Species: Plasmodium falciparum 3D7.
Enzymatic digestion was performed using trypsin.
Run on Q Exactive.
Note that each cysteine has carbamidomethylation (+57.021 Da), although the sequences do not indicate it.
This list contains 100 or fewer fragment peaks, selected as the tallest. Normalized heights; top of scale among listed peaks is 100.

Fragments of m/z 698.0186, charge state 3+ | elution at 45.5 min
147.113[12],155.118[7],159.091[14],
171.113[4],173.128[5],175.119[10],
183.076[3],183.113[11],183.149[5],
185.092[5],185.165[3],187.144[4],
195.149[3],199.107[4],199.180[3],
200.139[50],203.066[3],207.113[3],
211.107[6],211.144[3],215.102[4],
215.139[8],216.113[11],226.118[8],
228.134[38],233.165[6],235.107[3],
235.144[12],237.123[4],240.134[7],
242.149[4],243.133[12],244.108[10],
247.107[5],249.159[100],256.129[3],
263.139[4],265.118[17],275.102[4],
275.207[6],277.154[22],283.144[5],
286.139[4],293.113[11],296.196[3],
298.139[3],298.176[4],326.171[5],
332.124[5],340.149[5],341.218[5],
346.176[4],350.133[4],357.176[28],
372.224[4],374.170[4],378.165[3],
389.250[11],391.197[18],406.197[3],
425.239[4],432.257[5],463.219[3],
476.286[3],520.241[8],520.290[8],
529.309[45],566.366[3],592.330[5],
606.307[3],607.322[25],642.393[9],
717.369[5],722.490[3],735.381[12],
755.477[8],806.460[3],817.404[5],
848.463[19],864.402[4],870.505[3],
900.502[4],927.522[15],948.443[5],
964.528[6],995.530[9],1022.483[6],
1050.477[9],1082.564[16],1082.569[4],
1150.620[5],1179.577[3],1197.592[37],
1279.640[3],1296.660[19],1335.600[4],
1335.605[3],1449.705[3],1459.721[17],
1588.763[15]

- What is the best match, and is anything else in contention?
  YINIEYVDSFLQSMNKK (confidence 0.99)

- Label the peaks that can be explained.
  147.113 y1, 249.159 a2, 275.207 y2, 277.154 b2, 332.124 int. DSF-18, 341.218 int. INI, 350.133 int. DSF, 357.176 int. NIE, 372.224 y3-17, 374.170 b3-17, 378.165 int. YVD, 389.250 y3, 391.197 b3, 406.197 int. IEY, 463.219 int. DSFL, 520.241 int. NIEY, 520.290 y4, 607.322 y5, 717.369 y6-18, 735.381 y6, 848.463 y7, 995.530 y8, 1082.564 y9, 1179.577 y10-18, 1197.592 y10, 1279.640 y11-17, 1296.660 y11, 1459.721 y12, 1588.763 y13